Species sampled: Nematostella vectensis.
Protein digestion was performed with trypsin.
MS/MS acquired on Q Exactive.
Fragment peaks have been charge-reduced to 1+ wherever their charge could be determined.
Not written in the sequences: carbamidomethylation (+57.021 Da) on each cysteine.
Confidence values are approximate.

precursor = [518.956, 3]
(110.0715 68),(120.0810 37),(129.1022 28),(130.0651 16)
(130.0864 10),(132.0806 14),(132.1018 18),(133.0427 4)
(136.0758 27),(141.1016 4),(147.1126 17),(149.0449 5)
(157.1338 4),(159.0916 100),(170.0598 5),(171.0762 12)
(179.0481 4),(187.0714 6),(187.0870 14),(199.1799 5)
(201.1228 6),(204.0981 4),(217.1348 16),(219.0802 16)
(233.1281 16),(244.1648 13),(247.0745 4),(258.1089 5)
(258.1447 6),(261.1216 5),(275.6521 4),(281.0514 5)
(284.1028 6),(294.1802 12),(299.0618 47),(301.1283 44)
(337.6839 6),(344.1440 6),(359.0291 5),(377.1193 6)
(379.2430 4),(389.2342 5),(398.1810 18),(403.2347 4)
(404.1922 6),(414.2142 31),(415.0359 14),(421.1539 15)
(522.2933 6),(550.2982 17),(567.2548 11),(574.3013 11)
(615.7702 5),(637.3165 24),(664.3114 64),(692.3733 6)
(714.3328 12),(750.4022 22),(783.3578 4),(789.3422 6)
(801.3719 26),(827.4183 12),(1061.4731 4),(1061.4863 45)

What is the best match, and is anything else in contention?
HKIPSELLDDLFK
Certainty: confident

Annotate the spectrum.
147.11 is y1 +K; 294.18 is y2 +F; 522.29 is y4 +DL; 637.32 is y5 +D; 750.40 is y6 +L; 379.24 is b3 +HKI; 692.37 is b6 +PSE; 403.23 is b7 2+ +L; 129.10 is y1-H2O; 130.09 is y1-NH3; 337.68 is b6-H2O 2+; 344.14 is internal LDD; 110.07 is imm. H; 120.08 is imm. F

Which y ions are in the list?
y1, y2, y4, y5 and y6.

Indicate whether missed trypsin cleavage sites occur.
1 in total, after K2.

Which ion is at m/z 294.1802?
The signal at m/z 294.1802 corresponds to y2, namely the last 2 residues (FK), charge 1+.